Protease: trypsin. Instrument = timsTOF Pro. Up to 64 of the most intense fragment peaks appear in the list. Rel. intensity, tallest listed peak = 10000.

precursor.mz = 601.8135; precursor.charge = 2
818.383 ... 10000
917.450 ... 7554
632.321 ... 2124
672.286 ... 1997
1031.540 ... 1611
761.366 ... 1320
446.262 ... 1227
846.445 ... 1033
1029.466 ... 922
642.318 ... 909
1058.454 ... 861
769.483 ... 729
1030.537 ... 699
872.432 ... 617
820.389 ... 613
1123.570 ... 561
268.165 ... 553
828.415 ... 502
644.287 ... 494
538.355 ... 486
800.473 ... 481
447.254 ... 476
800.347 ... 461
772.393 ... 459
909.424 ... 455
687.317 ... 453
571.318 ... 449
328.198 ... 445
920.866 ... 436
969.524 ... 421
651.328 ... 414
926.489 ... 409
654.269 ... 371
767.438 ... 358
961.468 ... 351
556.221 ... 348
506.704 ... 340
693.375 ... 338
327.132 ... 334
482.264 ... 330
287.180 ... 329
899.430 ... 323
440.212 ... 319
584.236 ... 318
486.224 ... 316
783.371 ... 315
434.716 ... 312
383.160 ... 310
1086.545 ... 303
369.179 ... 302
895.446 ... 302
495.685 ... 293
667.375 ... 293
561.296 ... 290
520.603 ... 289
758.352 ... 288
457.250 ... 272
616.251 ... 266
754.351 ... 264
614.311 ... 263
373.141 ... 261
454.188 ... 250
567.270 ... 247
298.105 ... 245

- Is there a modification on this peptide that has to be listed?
  No.

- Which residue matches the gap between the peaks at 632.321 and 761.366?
  Measured gap 129.045 versus residue mass 129.043: a match to glutamate (E).

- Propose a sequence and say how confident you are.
  1. ATIVGEADAEVK (0.99)

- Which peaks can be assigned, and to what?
  y8+ = 818.383; y9+ = 917.450; y6+ = 632.321; y7+ = 761.366; y4+ = 446.262; y10+ = 1030.537; b3-H2O+ = 268.165; b9+ = 828.415; b6+ = 571.318; y9-H2O+ = 899.430; y5+ = 561.296; y6-H2O+ = 614.311

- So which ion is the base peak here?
  The peak at m/z 818.383 is the ion y8+, which here means the last 8 residues (GEADAEVK), charge 1+.

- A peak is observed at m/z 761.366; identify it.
  The signal at m/z 761.366 corresponds to y7+, namely the last 7 residues (EADAEVK), charge 1+.

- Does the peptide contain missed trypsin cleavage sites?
  Count: 0.